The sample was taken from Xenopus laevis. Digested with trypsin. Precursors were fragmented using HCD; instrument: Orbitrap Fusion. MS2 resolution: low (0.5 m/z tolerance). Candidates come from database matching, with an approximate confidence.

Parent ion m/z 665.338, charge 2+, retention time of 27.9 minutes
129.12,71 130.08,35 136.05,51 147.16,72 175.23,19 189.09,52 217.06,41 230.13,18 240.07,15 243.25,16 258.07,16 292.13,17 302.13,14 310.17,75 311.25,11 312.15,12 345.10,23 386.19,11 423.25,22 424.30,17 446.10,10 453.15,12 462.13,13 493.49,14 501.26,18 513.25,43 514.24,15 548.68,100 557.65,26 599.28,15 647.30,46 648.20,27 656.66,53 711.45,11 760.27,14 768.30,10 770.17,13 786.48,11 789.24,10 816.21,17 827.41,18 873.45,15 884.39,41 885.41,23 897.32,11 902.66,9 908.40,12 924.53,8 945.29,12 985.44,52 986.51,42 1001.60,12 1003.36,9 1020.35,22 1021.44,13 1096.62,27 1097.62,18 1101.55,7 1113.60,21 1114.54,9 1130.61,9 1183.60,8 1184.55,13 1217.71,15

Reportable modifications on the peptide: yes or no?
No, nothing to report.

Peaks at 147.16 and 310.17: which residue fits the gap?
Measured gap 163.01 versus residue mass 163.06: a match to tyrosine (Y).

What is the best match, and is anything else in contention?
1. SEQTGKEFLYK (confidence 99%)

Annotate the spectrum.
{"y1-H2O+": 129.12, "imm. Y": 136.05, "y1+": 147.16, "a2+": 189.09, "b2+": 217.06, "y2-H2O+": 292.13, "y2+": 310.17, "b3+": 345.10, "y3+": 423.25, "b4+": 446.10, "y8++": 493.49, "precursor-H2O++": 656.66, "b7+": 760.27, "y6+": 827.41, "y7+": 884.39, "y7+ isotope": 885.41, "y8+": 985.44, "b9-NH3+": 1003.36, "b9+": 1020.35, "b9+ isotope": 1021.44, "y9+": 1113.60, "y9+ isotope": 1114.54, "b10+": 1183.60}

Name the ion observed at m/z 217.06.
That peak, m/z 217.06, is b2+: the first 2 residues (SE), charge 1+.

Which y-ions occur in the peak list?
y1, y2, y3, y6, y7, y8 and y9.